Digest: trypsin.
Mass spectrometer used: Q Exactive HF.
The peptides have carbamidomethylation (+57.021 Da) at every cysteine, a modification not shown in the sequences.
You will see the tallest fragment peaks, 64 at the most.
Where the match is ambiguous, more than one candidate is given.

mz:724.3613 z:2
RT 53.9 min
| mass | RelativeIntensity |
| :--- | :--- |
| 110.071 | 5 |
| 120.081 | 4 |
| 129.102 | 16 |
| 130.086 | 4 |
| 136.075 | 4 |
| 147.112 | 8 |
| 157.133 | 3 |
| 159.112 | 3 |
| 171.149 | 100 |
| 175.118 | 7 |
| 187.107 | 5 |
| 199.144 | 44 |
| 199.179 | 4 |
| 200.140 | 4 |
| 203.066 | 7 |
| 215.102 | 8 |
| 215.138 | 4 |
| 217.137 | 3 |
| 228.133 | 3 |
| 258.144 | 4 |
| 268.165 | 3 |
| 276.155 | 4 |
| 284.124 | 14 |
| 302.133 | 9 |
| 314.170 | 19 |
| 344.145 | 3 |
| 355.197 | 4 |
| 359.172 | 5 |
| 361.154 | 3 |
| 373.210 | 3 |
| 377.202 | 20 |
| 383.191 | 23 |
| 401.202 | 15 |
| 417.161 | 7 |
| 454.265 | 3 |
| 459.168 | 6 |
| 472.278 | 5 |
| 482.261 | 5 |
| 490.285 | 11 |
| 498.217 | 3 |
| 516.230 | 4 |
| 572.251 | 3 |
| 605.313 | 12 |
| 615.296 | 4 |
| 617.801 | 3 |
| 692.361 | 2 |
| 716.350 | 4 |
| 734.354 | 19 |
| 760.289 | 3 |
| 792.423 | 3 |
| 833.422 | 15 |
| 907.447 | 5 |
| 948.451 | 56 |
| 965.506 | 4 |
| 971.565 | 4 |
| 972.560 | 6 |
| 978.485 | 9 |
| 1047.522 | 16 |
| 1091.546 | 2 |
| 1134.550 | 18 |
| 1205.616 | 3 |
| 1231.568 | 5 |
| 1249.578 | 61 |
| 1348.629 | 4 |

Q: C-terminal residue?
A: Lysine, written K.

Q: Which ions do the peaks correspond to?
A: a2 = 171.15, y11 = 1249.58, y8 = 948.45, b2 = 199.14, b4-18 = 383.19, y3 = 377.20, b3 = 314.17, y6 = 734.35, y10 = 1134.55, y1-18 = 129.10, y9 = 1047.52, b4 = 401.20, y7 = 833.42, int(VDS-18) = 284.12, y5 = 605.31, y4 = 490.29, int(VDS) = 302.13, y1 = 147.11, int(VD) = 215.10, int(DS) = 203.07, int(DSVD) = 417.16, int(DVED) = 459.17, int(SV) = 187.11, y6-17^2 = 359.17, y11-18 = 1231.57, b5-18 = 482.26, y4-18 = 472.28, y6-18 = 716.35, y2 = 276.16, y2-18 = 258.14, y1-17 = 130.09, int(IT) = 215.14, b6 = 615.30, a4 = 373.21, int(DVE) = 344.15, int(SV-28) = 159.11

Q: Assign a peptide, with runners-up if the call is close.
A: VVDSVDVEDITEK
Assignment confidence: very high